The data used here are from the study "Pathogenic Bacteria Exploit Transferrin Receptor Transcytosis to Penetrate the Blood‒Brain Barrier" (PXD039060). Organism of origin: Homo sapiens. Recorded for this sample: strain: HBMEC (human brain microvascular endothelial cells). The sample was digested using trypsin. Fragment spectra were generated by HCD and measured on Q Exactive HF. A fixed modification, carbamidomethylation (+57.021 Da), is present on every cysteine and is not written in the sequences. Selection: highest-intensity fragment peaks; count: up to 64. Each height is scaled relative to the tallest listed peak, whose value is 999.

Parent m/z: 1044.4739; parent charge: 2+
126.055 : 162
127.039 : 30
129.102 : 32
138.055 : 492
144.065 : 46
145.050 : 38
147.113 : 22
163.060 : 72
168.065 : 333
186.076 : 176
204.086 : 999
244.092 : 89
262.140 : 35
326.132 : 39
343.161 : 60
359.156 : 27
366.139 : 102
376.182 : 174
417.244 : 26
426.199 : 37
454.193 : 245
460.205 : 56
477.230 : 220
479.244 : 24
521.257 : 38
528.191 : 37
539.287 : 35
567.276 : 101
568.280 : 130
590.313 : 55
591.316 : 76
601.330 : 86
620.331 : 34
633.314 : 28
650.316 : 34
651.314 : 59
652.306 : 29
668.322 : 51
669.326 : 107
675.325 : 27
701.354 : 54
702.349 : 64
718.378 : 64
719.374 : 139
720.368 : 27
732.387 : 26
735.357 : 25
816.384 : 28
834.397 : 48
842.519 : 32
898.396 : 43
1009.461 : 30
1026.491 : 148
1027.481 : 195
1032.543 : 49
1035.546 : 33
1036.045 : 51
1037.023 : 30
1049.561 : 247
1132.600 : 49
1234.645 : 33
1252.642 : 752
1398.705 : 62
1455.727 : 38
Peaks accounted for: 147.11 y1, 417.24 y4, 633.31 b6, 732.39 b7, 129.10 y1-H2O, 138.06 HexNAc fragment oxonium, 144.07 HexNAc fragment oxonium, 168.07 HexNAc-2H2O oxonium, 186.08 HexNAc-H2O oxonium, 204.09 HexNAc oxonium, 366.14 HexHexNAc oxonium, 528.19 Hex2HexNAc oxonium, 1049.56 Y0, 1252.64 Y1, 1398.71 Y1+Fuc, 1455.73 Y2, 343.16 internal ADVG
Peptide call: LGIYADVGN[Glycan:HexNAc2Hex3Fuc1]K
Confidence in the match: fairly high
Theoretical neutral mass: 2086.9304 Da; Explained intensity: 52%; Protein's organism: Homo sapiens; Neutral mass: 2086.933 Da